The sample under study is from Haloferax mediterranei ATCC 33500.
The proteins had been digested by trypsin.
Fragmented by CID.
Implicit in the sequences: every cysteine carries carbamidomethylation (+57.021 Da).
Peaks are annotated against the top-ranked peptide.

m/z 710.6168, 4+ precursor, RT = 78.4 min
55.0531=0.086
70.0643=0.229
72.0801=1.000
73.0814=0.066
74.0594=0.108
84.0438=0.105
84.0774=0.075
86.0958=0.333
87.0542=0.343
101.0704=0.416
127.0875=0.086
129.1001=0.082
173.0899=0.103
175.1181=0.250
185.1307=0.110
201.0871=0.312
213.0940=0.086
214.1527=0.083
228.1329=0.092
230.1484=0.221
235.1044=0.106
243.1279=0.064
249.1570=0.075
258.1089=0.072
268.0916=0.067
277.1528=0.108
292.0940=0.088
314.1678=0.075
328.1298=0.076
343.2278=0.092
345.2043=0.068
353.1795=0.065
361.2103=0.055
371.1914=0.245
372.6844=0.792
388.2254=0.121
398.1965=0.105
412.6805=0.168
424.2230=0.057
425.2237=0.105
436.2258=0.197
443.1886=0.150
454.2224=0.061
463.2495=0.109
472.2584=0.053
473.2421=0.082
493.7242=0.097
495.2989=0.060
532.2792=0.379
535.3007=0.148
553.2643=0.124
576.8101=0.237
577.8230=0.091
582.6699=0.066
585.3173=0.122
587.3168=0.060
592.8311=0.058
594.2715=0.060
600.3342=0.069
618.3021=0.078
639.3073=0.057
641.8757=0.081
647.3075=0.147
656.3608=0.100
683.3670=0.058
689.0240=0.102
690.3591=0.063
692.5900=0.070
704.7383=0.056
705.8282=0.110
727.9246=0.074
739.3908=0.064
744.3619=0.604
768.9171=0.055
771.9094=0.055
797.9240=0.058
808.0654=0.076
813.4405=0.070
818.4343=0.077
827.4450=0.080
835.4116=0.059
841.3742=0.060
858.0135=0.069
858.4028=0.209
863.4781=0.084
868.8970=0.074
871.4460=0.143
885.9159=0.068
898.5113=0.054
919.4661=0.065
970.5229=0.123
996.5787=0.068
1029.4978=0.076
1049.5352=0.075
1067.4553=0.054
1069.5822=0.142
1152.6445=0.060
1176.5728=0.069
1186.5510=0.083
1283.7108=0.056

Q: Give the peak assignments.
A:
imm. P	70.0643
imm. V	72.0801
a1+	74.0594
imm. E-H2O	84.0438
imm. L/I	86.0958
imm. N	87.0542
imm. Q	101.0704
internal AE-CO	173.0899
y1+	175.1181
internal AE	201.0871
b4-NH3++	228.1329
b2+	230.1484
internal EQ	258.1089
internal DVV	314.1678
b3+	343.2278
internal IEQ-H2O	353.1795
internal IEQ	371.1914
y7++	372.6844
y3+	388.2254
b8++	436.2258
internal AEQN	443.1886
y5+	532.2792
b10++	535.3007
b11-H2O++	576.8101
b5+	600.3342
y6+	647.3075
y13-NH3++	705.8282
b7-NH3+	739.3908
y7+	744.3619
b15++	827.4450
y15++	835.4116
y8-NH3+	841.3742
y8+	858.4028
b8+	871.4460
b9+	970.5229
b10+	1069.5822
b11-H2O+	1152.6445
y11+	1186.5510
b12+	1283.7108

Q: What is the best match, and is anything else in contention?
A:
1. TKIEQVGDVVTLEQLAEQNPDGSNVR (confident)

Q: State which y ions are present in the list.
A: y1, y3, y5, y6, y7, y8, y11 and y15.

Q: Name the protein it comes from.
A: Large ribosomal subunit protein eL18 (rpl18A, I3R8A5), residues 88 to 113.

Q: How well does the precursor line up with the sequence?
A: The theoretical value, m/z 710.6163, yields a relative error of +0.8 ppm.